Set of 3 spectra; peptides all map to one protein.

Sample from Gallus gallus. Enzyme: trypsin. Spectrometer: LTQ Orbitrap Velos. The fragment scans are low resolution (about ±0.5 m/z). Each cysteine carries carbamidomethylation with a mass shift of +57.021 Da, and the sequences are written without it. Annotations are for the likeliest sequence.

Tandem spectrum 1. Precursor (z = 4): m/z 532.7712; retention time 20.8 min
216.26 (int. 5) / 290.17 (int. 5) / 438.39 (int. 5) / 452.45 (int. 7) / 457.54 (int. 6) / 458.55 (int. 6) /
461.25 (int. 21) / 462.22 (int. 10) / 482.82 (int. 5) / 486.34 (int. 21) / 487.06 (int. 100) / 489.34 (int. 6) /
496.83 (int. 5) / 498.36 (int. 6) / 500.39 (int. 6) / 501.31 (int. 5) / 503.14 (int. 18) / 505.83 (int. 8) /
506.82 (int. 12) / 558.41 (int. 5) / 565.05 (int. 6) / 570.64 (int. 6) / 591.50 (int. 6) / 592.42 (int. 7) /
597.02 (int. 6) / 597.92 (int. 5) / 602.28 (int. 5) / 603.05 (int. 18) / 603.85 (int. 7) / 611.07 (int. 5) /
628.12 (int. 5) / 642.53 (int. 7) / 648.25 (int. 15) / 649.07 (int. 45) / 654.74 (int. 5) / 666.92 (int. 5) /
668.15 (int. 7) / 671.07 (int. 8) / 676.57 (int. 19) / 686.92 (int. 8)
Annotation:
ion	m/z
y4	461.25
y6	676.57
y13³⁺	503.14
y16³⁺	603.05
y17³⁺	649.07
y9-H2O²⁺	486.34
Proposed sequence: ALHNADCQKTVTISKPCGK
Certainty: 98%
Lower-ranked matches: none found

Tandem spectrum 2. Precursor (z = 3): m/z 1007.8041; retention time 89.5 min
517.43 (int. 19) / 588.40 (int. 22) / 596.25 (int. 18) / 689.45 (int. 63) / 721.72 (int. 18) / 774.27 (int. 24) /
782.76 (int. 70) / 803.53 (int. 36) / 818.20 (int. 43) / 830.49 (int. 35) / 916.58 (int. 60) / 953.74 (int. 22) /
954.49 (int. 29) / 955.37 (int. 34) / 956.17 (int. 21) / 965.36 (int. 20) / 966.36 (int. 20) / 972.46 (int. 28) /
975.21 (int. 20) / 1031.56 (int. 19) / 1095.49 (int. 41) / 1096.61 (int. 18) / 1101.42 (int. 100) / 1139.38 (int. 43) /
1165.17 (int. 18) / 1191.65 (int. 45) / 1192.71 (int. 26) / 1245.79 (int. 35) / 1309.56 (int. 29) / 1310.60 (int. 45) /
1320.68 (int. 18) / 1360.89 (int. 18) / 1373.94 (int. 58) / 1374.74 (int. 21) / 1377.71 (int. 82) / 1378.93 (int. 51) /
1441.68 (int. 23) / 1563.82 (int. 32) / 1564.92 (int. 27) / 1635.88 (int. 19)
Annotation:
ion	m/z
y4	517.43
y5	588.40
y6	689.45
y7	803.53
y8	916.58
y9	1031.56
y10	1191.65
y10²⁺	596.25
y11	1320.68
y12	1377.71
y13	1563.82
y13²⁺	782.76
y14²⁺	818.20
y16²⁺	955.37
y19²⁺	1165.17
y20³⁺	830.49
y24³⁺	965.36
b9-NH3	1095.49
b12-NH3	1441.68
b22²⁺ or y21²⁺	1309.56
y23²⁺ or b23²⁺	1373.94
b9-NH3+i	1096.61
y10+i	1192.71
y13+i	1564.92
Proposed sequence: QFGAECKYQFQAWGECDLNTALKTR
Certainty: 99%
Lower-ranked matches: none found

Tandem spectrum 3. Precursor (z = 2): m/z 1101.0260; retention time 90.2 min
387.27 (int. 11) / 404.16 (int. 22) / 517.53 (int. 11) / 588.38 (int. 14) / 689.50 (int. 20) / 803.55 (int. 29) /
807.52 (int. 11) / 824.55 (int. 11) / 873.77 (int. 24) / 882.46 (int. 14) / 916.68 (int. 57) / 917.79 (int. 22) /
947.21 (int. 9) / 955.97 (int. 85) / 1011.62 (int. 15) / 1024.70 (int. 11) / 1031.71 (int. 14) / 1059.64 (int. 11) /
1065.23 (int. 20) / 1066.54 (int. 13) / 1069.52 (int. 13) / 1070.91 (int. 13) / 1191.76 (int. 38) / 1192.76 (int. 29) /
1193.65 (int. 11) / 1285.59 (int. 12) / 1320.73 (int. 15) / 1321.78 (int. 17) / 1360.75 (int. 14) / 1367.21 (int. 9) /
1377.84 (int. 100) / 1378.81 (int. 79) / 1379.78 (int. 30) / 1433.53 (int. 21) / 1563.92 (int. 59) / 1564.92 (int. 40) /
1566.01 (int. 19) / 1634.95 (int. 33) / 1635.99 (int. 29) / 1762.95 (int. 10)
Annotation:
ion	m/z
y3	404.16
y4	517.53
y5	588.38
y6	689.50
y7	803.55
y8	916.68
y9	1031.71
y10	1191.76
y11	1320.73
y12	1377.84
y13	1563.92
y14	1634.95
y15	1762.95
b6	824.55
b10	1285.59
y3-NH3	387.27
y12-NH3	1360.75
b6-NH3	807.52
y8+i	917.79
y10+i	1192.76
y12+i	1378.81
y13+i	1564.92
y14+i	1635.99
Proposed sequence: YQFQAWGECDLNTALKTR
Certainty: 99%
Lower-ranked matches: none found

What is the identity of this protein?
Pleiotrophin (PTN, P32760).

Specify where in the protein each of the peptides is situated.
QFGAECKYQFQAWGECDLNTALKTR (92-116), YQFQAWGECDLNTALKTR (99-116), ALHNADCQKTVTISKPCGK (123-141).

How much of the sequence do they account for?
44 of the 165 residues, or 27%.